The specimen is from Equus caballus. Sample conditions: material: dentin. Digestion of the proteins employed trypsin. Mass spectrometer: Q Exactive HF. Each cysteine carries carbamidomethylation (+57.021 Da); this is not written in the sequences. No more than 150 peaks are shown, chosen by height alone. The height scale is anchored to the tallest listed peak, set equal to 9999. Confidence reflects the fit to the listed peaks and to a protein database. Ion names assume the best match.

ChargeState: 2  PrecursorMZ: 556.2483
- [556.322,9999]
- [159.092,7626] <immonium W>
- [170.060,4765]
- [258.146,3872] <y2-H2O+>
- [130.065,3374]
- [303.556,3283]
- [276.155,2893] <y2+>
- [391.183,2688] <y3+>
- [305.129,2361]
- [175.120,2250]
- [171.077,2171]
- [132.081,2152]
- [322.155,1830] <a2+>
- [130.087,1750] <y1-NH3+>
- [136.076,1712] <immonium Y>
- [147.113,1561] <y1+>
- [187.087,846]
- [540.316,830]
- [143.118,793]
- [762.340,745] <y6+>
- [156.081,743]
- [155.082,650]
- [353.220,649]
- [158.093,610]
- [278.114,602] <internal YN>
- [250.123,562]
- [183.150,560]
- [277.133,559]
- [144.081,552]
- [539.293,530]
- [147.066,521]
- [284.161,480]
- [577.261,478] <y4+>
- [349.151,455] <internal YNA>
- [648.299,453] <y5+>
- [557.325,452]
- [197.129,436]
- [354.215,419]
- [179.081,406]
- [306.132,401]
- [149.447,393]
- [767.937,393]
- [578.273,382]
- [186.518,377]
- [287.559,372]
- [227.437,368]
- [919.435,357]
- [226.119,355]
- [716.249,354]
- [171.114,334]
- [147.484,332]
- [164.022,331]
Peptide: WYNAWN(deam)EK [very strong]
Mods: deamidation on N6
Precursor error: +4.5 ppm
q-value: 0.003
Measured neutral mass: 1110.482 Da